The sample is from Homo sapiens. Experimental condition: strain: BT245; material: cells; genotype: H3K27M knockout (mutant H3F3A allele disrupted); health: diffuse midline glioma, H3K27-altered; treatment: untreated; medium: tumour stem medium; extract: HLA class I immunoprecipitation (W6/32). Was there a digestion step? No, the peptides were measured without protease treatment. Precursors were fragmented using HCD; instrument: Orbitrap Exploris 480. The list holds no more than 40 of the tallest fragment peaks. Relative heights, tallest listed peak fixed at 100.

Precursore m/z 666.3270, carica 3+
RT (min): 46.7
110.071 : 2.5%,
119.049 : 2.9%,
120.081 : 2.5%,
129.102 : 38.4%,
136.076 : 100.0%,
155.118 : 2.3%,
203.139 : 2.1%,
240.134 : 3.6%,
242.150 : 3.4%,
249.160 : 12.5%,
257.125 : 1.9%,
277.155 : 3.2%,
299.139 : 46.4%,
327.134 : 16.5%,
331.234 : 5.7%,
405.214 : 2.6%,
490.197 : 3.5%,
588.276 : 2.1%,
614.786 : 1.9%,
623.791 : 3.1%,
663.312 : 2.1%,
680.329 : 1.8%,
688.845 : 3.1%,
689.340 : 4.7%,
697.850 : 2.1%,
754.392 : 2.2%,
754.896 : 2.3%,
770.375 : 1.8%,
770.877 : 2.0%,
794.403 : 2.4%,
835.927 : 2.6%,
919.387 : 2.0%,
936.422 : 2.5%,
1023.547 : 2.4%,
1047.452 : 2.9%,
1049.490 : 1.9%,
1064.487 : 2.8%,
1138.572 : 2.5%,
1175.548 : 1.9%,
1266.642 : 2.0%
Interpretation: YYYIQQDTKGDYQKAL
Reliability: high, 99%
Precursor error: +0.7 ppm
Matched intensity: 73%
Backbone bonds with an ion: 9 of 15
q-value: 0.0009
Neutral mass: 1995.959 Da
Order not shown by the fragments: T8-K9, G10-Q13, A15-L16
Fragment annotation:
136.076,Imm-Y
203.139,y2
242.150,int IQ
249.160,int YI-CO
257.125,int QQ
277.155,int YI
299.139,a2
327.134,b2
331.234,y3
405.214,int YIQ
490.197,b3
688.845,y12-H2O 2+
689.340,y12-NH3 2+
697.850,y12 2+
754.392,y13 2+
754.896,y13 2+ M+1
794.403,y7
835.927,y14 2+
1023.547,y9
1138.572,y10
1266.642,y11